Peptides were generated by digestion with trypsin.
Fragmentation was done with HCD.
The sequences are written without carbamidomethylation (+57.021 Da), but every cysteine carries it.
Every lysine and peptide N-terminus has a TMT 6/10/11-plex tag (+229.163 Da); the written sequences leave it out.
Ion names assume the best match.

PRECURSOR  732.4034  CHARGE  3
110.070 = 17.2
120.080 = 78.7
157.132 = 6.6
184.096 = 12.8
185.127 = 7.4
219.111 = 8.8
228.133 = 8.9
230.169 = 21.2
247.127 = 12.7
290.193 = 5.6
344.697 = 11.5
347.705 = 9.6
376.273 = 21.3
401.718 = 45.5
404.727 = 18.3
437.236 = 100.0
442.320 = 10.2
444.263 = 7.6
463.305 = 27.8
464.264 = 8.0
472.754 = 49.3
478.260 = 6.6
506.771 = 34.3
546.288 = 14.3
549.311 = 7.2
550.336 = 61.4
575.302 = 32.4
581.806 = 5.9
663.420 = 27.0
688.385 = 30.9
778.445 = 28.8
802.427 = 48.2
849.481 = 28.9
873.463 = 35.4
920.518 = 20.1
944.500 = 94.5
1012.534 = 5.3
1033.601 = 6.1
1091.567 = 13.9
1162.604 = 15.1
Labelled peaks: Imm-F = 120.080, int(AL-CO) = 157.132, int(AL) = 185.127, int(AF) = 219.111, int(LN) = 228.133, tag ion = 230.169, y_1 = 376.273, b_2 = 444.263, y_2 = 463.305, y_3 = 550.336, b_3 = 575.302, y_4 = 663.420, b_4 = 688.385, y_5 = 778.445, b_5 = 802.427, y_6 = 849.481, b_6 = 873.463, y_7 = 920.518, b_7 = 944.500, y_8 = 1033.601, b_8 = 1091.567, b_9 = 1162.604
Putative peptide: DVMLNAAFALAADISSK
ID confidence: near certain
PTMs: only the fixed ones; Elemental formula: C92[13C]8H165N21[15N]2O29S; Share of listed intensity explained: 63%; Cleavages seen: 15 of 16; Order not fixed by the main ion series: D1-V2